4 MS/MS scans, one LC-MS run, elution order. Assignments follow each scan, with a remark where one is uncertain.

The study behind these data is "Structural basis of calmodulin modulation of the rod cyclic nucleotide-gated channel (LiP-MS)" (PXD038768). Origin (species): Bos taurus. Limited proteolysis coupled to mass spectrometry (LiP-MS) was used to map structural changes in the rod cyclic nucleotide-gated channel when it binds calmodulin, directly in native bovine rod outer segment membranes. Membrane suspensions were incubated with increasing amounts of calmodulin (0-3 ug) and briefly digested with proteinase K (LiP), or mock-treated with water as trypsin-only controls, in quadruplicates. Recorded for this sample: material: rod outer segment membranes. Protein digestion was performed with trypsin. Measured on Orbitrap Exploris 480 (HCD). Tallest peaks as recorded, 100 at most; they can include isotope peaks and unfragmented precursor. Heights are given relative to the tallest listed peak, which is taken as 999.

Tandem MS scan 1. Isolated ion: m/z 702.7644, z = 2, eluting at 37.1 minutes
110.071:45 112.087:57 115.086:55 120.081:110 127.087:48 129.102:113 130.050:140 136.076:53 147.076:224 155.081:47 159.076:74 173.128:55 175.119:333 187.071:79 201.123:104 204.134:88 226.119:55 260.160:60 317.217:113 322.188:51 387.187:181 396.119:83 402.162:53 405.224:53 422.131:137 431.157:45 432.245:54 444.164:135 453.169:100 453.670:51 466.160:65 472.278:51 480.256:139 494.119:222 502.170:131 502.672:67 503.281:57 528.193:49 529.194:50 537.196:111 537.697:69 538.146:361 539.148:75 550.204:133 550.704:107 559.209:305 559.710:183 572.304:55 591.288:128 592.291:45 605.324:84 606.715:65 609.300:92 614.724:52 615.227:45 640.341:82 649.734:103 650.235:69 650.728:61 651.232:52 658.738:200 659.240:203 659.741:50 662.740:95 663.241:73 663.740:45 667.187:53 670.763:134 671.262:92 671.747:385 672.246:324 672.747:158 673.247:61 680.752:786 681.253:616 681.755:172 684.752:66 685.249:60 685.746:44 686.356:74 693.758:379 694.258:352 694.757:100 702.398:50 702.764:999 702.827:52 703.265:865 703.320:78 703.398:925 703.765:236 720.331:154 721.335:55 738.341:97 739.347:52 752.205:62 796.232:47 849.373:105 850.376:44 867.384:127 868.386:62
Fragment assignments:
immonium R-NH3	112.09
immonium F	120.08
b2	159.08
y1	175.12
y2	322.19
y3-H2O	405.22
y4	480.26
y8-NH3^2+	502.17
y8-NH3^2+ M+1	502.67
b5	538.15
b5 M+1	539.15
y9-H2O^2+	550.20
y9-H2O^2+ M+1	550.70
y9^2+	559.21
y9^2+ M+1	559.71
y5-H2O	591.29
y5-H2O M+1	592.29
y5	609.30
y10-H2O^2+	614.72
y10-H2O^2+ M+1	615.23
b6	667.19
prec-H2O^2+	693.76
prec-H2O^2+ M+1	694.26
prec-H2O^2+ M+2	694.76
prec^2+	702.76
prec^2+ M+1	703.27
prec^2+ M+2	703.77
y6-H2O	720.33
y6-H2O M+1	721.34
y6	738.34
y6 M+1	739.35
b7	796.23
y7-H2O	849.37
y7-H2O M+1	850.38
y7	867.38
y7 M+1	868.39
Proposed peptide: TGEPDEEEGTFR and a calcium ion in place of two protons (+37.947 Da), position not fixed by the fragments [90%]
Protein: Phospholemman (FXYD1, Q3SZX0)

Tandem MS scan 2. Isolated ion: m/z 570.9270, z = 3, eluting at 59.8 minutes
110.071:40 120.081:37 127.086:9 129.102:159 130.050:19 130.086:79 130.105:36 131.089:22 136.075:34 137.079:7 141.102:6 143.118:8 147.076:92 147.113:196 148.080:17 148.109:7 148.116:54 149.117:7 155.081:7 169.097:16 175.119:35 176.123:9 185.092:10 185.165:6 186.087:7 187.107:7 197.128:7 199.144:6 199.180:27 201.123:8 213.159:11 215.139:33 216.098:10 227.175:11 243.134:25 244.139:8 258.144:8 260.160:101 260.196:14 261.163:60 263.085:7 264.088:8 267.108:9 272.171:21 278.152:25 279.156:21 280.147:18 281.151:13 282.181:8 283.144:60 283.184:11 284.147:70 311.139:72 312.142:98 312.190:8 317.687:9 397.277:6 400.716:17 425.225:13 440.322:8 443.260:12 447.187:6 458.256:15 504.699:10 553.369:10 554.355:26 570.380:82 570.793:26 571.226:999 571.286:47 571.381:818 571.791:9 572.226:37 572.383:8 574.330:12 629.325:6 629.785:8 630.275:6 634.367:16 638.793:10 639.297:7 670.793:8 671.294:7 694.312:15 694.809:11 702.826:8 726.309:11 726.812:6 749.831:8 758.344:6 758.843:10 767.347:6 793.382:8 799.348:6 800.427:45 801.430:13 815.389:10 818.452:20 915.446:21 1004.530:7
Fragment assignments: no ion series assigned
Proposed peptide: no peptide assigned

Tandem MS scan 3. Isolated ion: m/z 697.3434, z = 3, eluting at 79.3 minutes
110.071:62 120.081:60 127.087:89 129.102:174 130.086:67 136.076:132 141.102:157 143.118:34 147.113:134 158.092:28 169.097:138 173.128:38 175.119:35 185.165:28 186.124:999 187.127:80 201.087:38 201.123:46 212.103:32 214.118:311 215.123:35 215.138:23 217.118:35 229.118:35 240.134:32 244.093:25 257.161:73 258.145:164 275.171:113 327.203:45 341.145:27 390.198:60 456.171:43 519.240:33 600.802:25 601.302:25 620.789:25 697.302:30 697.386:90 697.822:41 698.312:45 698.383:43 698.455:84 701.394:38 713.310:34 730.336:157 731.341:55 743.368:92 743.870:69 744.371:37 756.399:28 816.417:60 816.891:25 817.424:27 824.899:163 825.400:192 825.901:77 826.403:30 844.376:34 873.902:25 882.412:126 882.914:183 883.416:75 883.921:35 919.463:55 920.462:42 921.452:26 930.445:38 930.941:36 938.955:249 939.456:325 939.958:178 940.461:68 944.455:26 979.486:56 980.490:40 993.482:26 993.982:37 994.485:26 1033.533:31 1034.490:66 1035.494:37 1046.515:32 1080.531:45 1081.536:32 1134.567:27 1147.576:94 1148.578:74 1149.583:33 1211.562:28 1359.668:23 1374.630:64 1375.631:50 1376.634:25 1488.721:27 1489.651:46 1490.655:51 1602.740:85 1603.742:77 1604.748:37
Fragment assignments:
y1-H2O	129.10
y1-NH3	130.09
immonium Y	136.08
y1	147.11
VT-CO internal	173.13
a2	186.12
a2 M+1	187.13
VT internal	201.12
NP internal	212.10
b2	214.12
b2 M+1	215.12
LD internal	229.12
NE internal	244.09
y2-H2O	257.16
y2-NH3	258.15
y2	275.17
b3	327.20
PNE internal	341.15
y3	390.20
PNED internal	456.17
y4	519.24
y10^2+	600.80
y10^2+ M+1	601.30
y6-NH3	713.31
y6	730.34
y6 M+1	731.34
y13^2+	743.37
y13^2+ M+1	743.87
y13^2+ M+2	744.37
y14^2+	824.90
y14^2+ M+1	825.40
y14^2+ M+2	825.90
y14^2+ M+3	826.40
y7	844.38
y15-NH3^2+	873.90
y15^2+	882.41
y15^2+ M+1	882.91
y15^2+ M+2	883.42
y15^2+ M+3	883.92
y16-NH3^2+	930.45
y16-NH3^2+ M+1	930.94
y16^2+	938.96
y16^2+ M+1	939.46
y16^2+ M+2	939.96
y16^2+ M+3	940.46
y17-H2O^2+	979.49
Proposed peptide: NVLDYGLDRVTNPNEDQK [99%]
Modifications: none; Matched intensity: 66%; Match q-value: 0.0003; Protein: Regulator of G-protein signaling 9 (RGS9, O46469)

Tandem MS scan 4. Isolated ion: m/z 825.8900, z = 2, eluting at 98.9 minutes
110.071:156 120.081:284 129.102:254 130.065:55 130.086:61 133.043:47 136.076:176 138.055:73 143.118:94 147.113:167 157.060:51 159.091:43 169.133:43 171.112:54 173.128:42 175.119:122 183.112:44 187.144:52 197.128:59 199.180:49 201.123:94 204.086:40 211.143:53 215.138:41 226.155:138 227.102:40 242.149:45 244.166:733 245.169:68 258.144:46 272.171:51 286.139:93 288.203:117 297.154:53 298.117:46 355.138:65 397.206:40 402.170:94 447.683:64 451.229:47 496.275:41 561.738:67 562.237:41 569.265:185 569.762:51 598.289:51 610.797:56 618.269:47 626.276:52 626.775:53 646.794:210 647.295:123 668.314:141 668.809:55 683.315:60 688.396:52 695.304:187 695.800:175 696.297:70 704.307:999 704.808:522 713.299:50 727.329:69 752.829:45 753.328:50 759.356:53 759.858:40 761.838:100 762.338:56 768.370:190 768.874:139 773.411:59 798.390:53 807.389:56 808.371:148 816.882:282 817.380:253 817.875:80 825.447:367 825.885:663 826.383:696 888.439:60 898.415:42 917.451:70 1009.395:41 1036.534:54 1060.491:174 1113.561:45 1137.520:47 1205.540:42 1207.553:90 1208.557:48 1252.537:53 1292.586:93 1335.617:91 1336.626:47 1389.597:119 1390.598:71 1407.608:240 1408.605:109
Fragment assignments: no ion series assigned
Proposed peptide: no confident match